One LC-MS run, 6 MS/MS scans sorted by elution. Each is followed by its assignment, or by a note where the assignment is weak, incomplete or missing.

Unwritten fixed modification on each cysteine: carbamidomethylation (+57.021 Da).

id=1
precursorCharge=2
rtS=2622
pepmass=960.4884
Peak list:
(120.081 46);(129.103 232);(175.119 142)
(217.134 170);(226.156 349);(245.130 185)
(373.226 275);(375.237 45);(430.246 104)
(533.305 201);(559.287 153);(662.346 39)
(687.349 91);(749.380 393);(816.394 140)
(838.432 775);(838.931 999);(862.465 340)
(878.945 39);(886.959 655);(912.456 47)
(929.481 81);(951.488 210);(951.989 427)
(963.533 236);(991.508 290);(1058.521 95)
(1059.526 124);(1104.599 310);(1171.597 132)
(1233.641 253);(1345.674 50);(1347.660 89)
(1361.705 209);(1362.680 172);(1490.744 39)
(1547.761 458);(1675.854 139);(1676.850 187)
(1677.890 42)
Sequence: FPKGEQELEISESASLR (99%)
Peaks accounted for: 175.119 y1+; 375.237 y3+; 533.305 y5+; 662.346 y6+; 749.380 y7+; 862.465 y8+; 991.508 y9+; 1104.599 y10+; 1233.641 y11+; 1361.705 y12+; 1490.744 y13+; 1547.761 y14+; 1675.854 y15+; 838.432 y15++; 886.959 y16++; 245.130 b2+; 373.226 b3+; 430.246 b4+; 559.287 b5+; 687.349 b6+; 816.394 b7+; 929.481 b8+; 1058.521 b9+; 1171.597 b10+; 912.456 b8-NH3+; 217.134 a2+; 951.488 prec-H2O++; 951.989 prec-NH3++; 226.156 internal PK; 120.081 F immonium; 838.931 y15++ M+1; 1059.526 b9+ M+1; 1676.850 y15+ M+1

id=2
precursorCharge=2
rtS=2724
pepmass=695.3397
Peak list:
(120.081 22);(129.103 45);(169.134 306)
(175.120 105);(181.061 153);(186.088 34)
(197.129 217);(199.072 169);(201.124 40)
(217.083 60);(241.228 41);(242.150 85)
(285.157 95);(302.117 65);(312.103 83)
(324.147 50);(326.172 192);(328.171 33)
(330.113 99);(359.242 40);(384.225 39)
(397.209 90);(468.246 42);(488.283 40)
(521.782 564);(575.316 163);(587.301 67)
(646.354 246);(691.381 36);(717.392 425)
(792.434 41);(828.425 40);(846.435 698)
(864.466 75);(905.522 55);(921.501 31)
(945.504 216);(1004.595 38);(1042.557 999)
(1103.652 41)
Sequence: (ac)-SSMPVEAASEALR (99%)
Peaks accounted for: 175.120 y1+; 359.242 y3+; 488.283 y4+; 575.316 y5+; 646.354 y6+; 717.392 y7+; 846.435 y8+; 945.504 y9+; 1042.557 y10+; 521.782 y10++; 587.301 y11++; 217.083 b2+; 828.425 y8-H2O+; 199.072 b2-H2O+; 330.113 b3-H2O+; 169.134 internal PV-CO; 197.129 internal PV; 326.172 internal PVE; 328.171 internal MPV; 397.209 internal PVEA; 468.246 internal PVEAA

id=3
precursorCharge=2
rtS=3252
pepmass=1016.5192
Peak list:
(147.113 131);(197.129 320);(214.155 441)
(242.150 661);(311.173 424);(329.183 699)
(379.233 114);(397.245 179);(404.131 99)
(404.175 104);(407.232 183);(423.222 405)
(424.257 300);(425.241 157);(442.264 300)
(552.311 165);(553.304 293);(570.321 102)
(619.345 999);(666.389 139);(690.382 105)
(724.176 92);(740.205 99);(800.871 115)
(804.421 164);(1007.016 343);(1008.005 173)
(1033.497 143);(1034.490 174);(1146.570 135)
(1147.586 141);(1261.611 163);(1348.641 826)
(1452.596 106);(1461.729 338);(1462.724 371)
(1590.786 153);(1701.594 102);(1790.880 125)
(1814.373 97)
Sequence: QLSIQISDINDNAPVFEK with an M+1 precursor (70%) or QLSIQ(deam)ISDINDNAPVFEK (20%)
Peaks accounted for for the leading candidate: 147.113 y1+; 423.222 y3+; 619.345 y5+; 690.382 y6+; 804.421 y7+; 1033.497 y9+; 1146.570 y10+; 1261.611 y11+; 1348.641 y12+; 1461.729 y13+; 242.150 b2+; 329.183 b3+; 442.264 b4+; 570.321 b5+; 311.173 b3-H2O+; 424.257 b4-H2O+; 425.241 b4-NH3+; 552.311 b5-H2O+; 553.304 b5-NH3+; 666.389 b6-NH3+; 214.155 a2+; 1007.016 prec-H2O++; 197.129 internal PV; 1462.724 y13+ M+1

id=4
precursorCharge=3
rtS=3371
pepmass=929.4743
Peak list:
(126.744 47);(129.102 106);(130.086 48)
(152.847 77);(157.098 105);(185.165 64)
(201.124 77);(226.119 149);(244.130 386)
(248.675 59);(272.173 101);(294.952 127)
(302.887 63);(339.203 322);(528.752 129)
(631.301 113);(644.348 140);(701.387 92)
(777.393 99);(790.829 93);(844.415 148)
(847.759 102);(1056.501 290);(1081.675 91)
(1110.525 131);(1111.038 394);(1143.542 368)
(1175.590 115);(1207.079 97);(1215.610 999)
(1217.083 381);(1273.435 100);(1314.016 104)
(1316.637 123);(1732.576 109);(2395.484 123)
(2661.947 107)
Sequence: (carb)-LSLPLTTNYRDNVISPDAAATEEPR (90%)
Peaks accounted for: 272.173 y2+; 631.301 y5+; 844.415 y8+; 1056.501 y10+; 528.752 y10++; 1143.542 y11+; 1110.525 y20++; 1215.610 y22++; 157.098 b1+; 244.130 b2+; 1207.079 y22-NH3++; 226.119 b2-H2O+; 339.203 b3-H2O+; 129.102 a1+; 201.124 internal SL

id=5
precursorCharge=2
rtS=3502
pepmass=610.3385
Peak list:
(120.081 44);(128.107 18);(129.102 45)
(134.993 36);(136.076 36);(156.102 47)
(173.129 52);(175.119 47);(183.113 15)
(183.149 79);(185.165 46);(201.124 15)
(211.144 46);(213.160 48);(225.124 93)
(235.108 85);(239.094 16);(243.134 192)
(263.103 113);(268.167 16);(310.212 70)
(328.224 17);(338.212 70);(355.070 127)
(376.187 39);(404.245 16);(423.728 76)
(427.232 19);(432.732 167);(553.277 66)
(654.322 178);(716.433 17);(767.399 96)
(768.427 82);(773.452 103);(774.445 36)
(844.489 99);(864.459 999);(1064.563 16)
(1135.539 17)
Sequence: (ac)-LSLPLTTNYR (99%)
Peaks accounted for: 175.119 y1+; 553.277 y4+; 654.322 y5+; 767.399 y6+; 864.459 y7+; 432.732 y7++; 156.102 b1+; 243.134 b2+; 423.728 y7-H2O++; 225.124 b2-H2O+; 338.212 b3-H2O+; 128.107 a1+; 328.224 a3+; 173.129 internal SL-CO; 183.113 internal SL-H2O; 183.149 internal LP-CO; 201.124 internal SL; 211.144 internal LP; 136.076 Y immonium

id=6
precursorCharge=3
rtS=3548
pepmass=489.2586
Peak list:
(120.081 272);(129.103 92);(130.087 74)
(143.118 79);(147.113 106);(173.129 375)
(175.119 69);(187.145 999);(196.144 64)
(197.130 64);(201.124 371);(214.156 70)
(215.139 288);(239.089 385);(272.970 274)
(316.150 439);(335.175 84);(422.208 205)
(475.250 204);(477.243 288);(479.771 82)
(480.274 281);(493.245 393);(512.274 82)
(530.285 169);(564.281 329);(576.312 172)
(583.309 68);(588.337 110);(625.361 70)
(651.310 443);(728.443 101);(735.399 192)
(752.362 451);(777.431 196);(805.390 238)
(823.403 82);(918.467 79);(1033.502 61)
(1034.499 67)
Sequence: TLSLDLATSAASGMK (99%)
Peaks accounted for: 147.113 y1+; 335.175 y3+; 422.208 y4+; 493.245 y5+; 564.281 y6+; 651.310 y7+; 752.362 y8+; 823.403 y9+; 215.139 b2+; 530.285 b5+; 129.103 y1-H2O+; 130.087 y1-NH3+; 805.390 y9-H2O+; 918.467 y10-H2O+; 1033.502 y11-H2O+; 197.130 b2-H2O+; 512.274 b5-H2O+; 625.361 b6-H2O+; 187.145 a2+; 173.129 internal LS-CO; 201.124 internal LS; 316.150 internal SLD; 1034.499 y11-H2O+ M+1

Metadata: Source species: Homo sapiens. Digestion was done with trypsin. Fragment ions were generated by HCD.